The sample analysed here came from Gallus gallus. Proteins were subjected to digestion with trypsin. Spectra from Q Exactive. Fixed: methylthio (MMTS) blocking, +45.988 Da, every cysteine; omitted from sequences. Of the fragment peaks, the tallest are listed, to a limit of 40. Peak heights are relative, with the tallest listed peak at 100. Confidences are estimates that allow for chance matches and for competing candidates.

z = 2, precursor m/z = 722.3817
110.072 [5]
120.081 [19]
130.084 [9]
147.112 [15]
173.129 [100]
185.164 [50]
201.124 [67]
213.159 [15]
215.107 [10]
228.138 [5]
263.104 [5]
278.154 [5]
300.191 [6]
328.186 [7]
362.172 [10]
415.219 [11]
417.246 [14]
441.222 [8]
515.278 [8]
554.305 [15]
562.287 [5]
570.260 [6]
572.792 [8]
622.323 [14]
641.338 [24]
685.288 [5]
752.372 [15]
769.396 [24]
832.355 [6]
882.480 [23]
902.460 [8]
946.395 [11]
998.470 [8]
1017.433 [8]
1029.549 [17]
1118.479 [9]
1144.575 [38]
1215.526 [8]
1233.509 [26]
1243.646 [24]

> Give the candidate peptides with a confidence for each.
  SIVDFIQSHGNVK | confident, 99%

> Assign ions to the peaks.
imm. H 110.072
imm. F 120.081
y1-NH3 130.084
y1 147.112
a2 173.129
b2 201.124
internal DF 263.104
b3 300.191
internal VDF 362.172
b4 415.219
y4 417.246
y9^2+ 515.278
y5 554.305
b5 562.287
y10^2+ 572.792
y11^2+ 622.323
y6 641.338
y7-NH3 752.372
y7 769.396
y8 882.480
y9 1029.549
y10 1144.575
y11 1243.646
Likely interfering peptide: LVDTANFDEYMK, charge 2, m/z 723.33; its peaks: b2 213.159, y2 278.154, b3 328.186, y4 570.260, y5 685.288, y6 832.355, y7 946.395, y8 1017.433, y9 1118.479, y10 1233.509